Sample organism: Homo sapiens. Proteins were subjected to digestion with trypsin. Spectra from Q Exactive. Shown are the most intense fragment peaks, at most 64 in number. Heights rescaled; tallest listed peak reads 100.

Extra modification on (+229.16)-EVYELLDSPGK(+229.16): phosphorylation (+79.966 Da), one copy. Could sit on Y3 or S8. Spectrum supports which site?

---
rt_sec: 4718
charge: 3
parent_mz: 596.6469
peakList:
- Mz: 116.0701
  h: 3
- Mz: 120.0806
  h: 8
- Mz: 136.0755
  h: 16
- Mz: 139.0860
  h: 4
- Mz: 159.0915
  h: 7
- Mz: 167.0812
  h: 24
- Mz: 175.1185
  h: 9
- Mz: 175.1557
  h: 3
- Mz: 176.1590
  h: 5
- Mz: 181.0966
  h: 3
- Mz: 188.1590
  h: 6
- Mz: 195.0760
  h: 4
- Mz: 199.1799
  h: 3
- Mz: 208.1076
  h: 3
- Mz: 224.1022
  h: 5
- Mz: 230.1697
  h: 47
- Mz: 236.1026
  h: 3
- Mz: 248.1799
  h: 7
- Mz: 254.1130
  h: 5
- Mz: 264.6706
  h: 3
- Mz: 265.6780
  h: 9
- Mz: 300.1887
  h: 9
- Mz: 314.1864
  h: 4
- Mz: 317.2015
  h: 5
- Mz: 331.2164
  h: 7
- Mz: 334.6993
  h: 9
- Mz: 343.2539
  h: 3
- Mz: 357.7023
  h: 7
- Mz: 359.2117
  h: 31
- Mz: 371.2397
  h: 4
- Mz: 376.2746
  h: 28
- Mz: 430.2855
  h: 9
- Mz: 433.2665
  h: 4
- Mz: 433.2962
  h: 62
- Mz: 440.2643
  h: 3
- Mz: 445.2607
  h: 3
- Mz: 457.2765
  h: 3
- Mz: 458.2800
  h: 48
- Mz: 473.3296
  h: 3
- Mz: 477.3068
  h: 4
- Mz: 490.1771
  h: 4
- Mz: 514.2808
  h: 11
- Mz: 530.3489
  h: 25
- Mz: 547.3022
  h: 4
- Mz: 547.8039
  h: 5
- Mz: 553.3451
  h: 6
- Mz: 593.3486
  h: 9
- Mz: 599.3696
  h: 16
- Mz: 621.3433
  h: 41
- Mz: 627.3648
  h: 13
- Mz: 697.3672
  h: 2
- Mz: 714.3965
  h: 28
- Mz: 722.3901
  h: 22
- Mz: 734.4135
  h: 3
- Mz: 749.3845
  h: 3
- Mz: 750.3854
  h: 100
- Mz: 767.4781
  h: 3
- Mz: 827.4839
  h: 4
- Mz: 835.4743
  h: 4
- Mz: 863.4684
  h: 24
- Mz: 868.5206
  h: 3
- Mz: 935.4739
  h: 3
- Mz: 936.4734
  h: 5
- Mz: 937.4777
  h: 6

The peptide is (+229.16)-EVYELLDS(+79.97)PGK(+229.16); the site is S8. A modification at S8 accounts for b3 at 621.3433, b4 at 750.3854 and b5 at 863.4684, whereas one at Y3 does not.

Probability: 99%
Fragment ions:
750.39  b4
433.30  y2
458.28  b2
230.17  tag ion
621.34  b3
359.21  b1
376.27  y1
714.40  y5-H3PO4
530.35  y3
863.47  b5
722.39  a4
136.08  Imm-Y
599.37  y4-H3PO4
593.35  a3
265.68  y3++
430.29  a2
300.19  y4-H3PO4++
331.22  a1
357.70  y5-H3PO4++
835.47  a5
827.48  y6-H3PO4